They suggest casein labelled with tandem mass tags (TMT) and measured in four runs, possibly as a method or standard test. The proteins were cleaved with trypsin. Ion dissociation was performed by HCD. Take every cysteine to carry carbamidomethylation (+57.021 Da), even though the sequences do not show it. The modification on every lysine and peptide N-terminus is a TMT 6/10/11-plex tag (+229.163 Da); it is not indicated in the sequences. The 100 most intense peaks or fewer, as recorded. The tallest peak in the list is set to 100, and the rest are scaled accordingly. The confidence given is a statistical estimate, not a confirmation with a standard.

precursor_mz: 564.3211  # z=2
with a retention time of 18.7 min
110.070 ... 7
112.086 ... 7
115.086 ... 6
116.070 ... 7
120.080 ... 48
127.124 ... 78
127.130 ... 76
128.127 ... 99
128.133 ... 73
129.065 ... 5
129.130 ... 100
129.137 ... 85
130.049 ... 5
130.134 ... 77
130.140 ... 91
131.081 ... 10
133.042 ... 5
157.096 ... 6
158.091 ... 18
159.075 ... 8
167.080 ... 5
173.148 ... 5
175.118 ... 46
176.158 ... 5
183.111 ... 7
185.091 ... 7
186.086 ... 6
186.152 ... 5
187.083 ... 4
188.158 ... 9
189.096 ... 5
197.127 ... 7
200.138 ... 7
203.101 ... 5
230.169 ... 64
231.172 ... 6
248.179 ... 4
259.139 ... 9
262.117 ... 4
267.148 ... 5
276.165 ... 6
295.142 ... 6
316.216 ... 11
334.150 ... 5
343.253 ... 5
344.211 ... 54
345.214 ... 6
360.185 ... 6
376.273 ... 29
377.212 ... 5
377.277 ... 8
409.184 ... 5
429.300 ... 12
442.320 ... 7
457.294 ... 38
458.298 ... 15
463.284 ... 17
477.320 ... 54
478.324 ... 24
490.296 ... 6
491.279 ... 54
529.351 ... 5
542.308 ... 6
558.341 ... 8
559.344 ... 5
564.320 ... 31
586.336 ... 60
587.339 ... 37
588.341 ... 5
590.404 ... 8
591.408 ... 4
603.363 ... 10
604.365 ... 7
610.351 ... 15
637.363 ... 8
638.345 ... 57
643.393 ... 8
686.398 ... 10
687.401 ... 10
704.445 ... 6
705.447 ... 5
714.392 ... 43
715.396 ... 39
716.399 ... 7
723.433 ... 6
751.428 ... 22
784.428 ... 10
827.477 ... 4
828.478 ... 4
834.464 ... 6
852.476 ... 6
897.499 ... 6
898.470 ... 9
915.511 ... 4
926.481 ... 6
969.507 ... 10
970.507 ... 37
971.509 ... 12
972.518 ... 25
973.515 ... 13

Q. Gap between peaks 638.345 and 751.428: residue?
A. The difference is 113.083, which corresponds to leucine or isoleucine (L/I), residue mass 113.084.

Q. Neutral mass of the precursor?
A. 1126.628 Da [(m/z − 1.00728) × 2].

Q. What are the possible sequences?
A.
* NFFLTTR - secure

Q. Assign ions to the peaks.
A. y1 at 175.118, y2 at 276.165, y3 at 377.212, y4 at 490.296, y5 at 637.363, y6 at 784.428, b1 at 344.211, b2 at 491.279, b3 at 638.345, b4 at 751.428, b5 at 852.476, y1-NH3 at 158.091, y2-NH3 at 259.139, y3-NH3 at 360.185, b5-H2O at 834.464, a1 at 316.216, a2 at 463.284, a3 at 610.351, a4 at 723.433, precursor^2+ at 564.320, immonium R-NH3 at 112.086, immonium F at 120.080, cleaved tag at 230.169, reporter ion at 127.124, reporter ion at 127.130, reporter ion at 128.127, reporter ion at 128.133, reporter ion at 129.130, reporter ion at 129.137, reporter ion at 130.134, reporter ion at 130.140, cleaved tag iso1 at 231.172, b1 iso1 at 345.214

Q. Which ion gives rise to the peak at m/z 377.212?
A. The signal at m/z 377.212 is annotated y3: the last 3 residues (TTR), charge 1+.

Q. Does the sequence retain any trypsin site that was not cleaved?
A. Missed sites: 0.

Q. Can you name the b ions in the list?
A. b1, b2, b3, b4 and b5.